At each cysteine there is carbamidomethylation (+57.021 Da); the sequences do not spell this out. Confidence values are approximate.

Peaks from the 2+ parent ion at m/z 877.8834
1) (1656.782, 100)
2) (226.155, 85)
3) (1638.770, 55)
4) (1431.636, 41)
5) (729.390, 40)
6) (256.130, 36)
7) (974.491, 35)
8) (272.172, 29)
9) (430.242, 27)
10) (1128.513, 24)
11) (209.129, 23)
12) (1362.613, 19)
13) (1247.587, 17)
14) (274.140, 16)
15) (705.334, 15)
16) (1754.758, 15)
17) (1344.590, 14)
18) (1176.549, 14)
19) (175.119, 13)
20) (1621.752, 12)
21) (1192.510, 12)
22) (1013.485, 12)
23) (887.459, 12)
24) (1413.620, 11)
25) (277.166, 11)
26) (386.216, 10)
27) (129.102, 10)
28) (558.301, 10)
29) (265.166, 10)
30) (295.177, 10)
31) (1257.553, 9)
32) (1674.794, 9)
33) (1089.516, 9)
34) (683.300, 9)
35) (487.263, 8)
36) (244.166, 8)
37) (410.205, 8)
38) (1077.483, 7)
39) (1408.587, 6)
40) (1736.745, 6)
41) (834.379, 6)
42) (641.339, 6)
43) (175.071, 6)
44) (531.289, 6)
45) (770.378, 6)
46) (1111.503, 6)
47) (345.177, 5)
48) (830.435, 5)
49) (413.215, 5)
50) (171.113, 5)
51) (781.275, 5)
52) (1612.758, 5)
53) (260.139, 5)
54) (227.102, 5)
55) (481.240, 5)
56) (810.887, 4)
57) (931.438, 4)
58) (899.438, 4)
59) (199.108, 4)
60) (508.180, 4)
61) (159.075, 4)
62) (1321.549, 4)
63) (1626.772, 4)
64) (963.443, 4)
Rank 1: KPS[Phospho]DASDSGTPTTPASR [95%]
PTMs: phosphorylation on S3
Elemental formula: C67H112N21O32P
Calculated mass: 1753.7520 Da
Mass error: +0.1 ppm
Protein's organism: Spodoptera frugiperda
Neutral mass: 1753.752 Da
Peak labels:
  175.119 y1
  430.242 y4
  531.289 y5
  729.390 y7
  830.435 y8
  887.459 y9
  974.491 y10
  1089.516 y11
  1176.549 y12
  1247.587 y13
  1362.613 y14
  226.155 b2
  508.180 b4
  781.275 b7
  413.215 y4-NH3
  1431.636 y15-H3PO4
  209.129 b2-NH3
  295.177 b3-H3PO4
  410.205 b4-H3PO4
  481.240 b5-H3PO4
  683.300 b7-H3PO4
  1754.758 prec
  171.113 internal-TP-CO
  199.108 internal-TP
  256.130 internal-GTP

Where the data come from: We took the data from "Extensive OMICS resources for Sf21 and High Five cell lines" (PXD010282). Species in the dataset: Spodoptera frugiperda and Trichoplusia ni. Conditions of this sample: strain: Sf21; material: cells; extract: tryptic peptides, high pH reversed-phase prefractionated; method: MaxQuant Andromeda peak list, HCD FTMS. Enzymatic digestion was performed using trypsin. Fragment m/z values are singly charged equivalents where a charge could be assigned, and as recorded otherwise.